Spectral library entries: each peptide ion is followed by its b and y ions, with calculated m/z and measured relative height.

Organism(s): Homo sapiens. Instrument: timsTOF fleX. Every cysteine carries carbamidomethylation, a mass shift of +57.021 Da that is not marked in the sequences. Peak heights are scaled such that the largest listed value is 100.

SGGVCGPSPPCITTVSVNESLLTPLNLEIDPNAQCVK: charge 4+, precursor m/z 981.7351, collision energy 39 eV
406.21:64 [y3] 408.71:73 [y7++] 461.18:53 [b5] 522.76:72 [y9++]
534.27:34 [y4] 587.28:62 [y10++] 605.31:38 [y5] 643.82:49 [y11++]
700.85:34 [y12++] 702.29:51 [b8] 719.35:68 [y6] 805.91:65 [y14++]
816.40:80 [y7] 856.44:60 [y15++] 896.39:32 [b10] 912.98:58 [y16++]
931.43:56 [y8] 969.52:17 [y17++] 1044.51:36 [y9] 1056.42:41 [b11]
1077.56:46 [y19++] 1134.58:100 [y20++] 1169.51:36 [b12] 1173.56:36 [y10]
1184.11:51 [y21++] 1227.63:60 [y22++] 1270.56:54 [b13] 1277.17:54 [y23++]
1327.69:39 [y24++] 1371.60:65 [b14] 1378.21:38 [y25++] 1400.68:53 [y12]
1470.67:9 [b15] 1610.82:38 [y14]

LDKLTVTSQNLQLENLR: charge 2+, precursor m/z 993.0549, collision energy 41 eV
470.30:74 [b4] 571.34:38 [b5] 644.37:81 [y5] 670.41:54 [b6]
772.43:70 [y6] 858.49:93 [b8] 885.52:100 [y7] 1213.68:30 [b11]
1315.70:52 [y11]

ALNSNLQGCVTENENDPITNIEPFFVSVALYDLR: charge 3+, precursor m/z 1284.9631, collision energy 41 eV
566.29:97 [y4] 613.33:35 [b6] 679.38:48 [y5] 713.89:88 [y12++]
750.41:60 [y6] 891.97:100 [y15++] 936.51:88 [y8] 1035.58:59 [y9]
1047.57:53 [y18++] 1057.51:46 [b10] 1105.08:61 [y19++] 1287.60:51 [b12]
1348.17:72 [y23++] 1555.82:12 [y13]

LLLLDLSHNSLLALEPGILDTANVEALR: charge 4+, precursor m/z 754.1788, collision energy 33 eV
227.18:17 [b2] 288.20:6 [y2] 294.18:1 [y5++] 340.26:12 [b3]
351.20:20 [y6++] 359.24:11 [y3] 386.72:11 [y7++] 437.24:8 [y8++]
453.34:8 [b4] 488.28:40 [y4] 494.76:14 [y9++] 510.30:21 [b9++]
551.30:22 [y10++] 553.81:27 [b10++] 568.37:6 [b5] 587.35:24 [y5]
607.84:12 [y11++] 610.36:32 [b11++] 636.35:3 [y12++] 666.90:81 [b12++]
681.45:8 [b6] 684.88:98 [y13++] 701.39:100 [y6] 702.42:58 [b13++]
749.40:17 [y14++] 758.96:29 [b14++] 768.49:14 [b7] 772.43:66 [y7]
805.94:10 [y15++] 823.48:61 [b15++] 841.46:9 [y16++] 872.01:3 [b16++]
873.48:53 [y8] 898.00:14 [y17++] 900.52:10 [b17++] 905.55:2 [b8]
957.06:11 [b18++] 988.51:70 [y9] 1013.60:10 [b19++] 1019.59:8 [b9]
1101.59:16 [y10] 1106.62:30 [b10] 1121.64:7 [b21++] 1123.61:8 [y21++]
1157.16:10 [b22++] 1214.18:7 [b23++] 1214.67:8 [y11] 1219.70:17 [b11]
1271.70:10 [y12] 1332.79:8 [b12] 1368.75:11 [y13] 1403.83:6 [b13]
1516.91:5 [b14] 1645.95:3 [b15]

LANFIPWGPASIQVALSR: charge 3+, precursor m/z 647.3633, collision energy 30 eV
446.24:97 [b4] 446.27:85 [y4] 521.31:79 [y10++] 545.34:100 [y5]
559.32:50 [b5] 656.38:50 [b6] 673.40:45 [y6] 691.38:87 [y13++]
747.92:83 [y14++] 842.46:39 [b7] 899.48:51 [b8] 944.55:50 [y9]
1041.61:43 [y10] 1098.63:61 [y11]

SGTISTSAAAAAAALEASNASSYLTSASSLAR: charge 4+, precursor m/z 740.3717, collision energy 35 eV
533.30:74 [y5] 604.34:92 [y6] 691.37:38 [y7] 757.88:100 [y15++]
792.42:53 [y8] 905.51:39 [y9] 918.45:51 [b11] 989.49:80 [b12]
1060.53:35 [b13] 1131.56:33 [b14]

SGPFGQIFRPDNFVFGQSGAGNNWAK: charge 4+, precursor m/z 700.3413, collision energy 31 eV
389.18:47 [b4] 404.23:24 [y3] 409.20:50 [y8++] 452.72:68 [y9++]
495.76:40 [b9++] 516.75:36 [y10++] 545.26:6 [y11++] 574.26:8 [b6]
618.79:38 [y12++] 632.32:43 [y5] 658.82:54 [b12++] 668.33:100 [y13++]
687.35:52 [b7] 689.34:54 [y6] 732.36:47 [b13++] 760.37:35 [y7]
781.89:52 [b14++] 817.40:77 [y8] 834.41:18 [b8] 855.43:68 [b15++]
883.94:62 [b16++] 904.43:66 [y9] 947.97:37 [b17++] 982.97:30 [y18++]
990.52:40 [b9] 1032.49:27 [y10] 1089.51:16 [y11] 1236.58:16 [y12]
1562.78:22 [b14]

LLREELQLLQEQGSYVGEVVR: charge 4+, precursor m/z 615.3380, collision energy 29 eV
373.26:36 [y3] 441.76:36 [b7++] 559.32:56 [y5] 618.87:45 [b10++]
641.36:6 [b5] 658.39:100 [y6] 683.39:26 [b11++] 754.45:17 [b6]
821.45:17 [y7] 882.50:30 [b7] 908.48:6 [y8] 965.51:9 [y9]
995.59:6 [b8] 1108.67:21 [b9]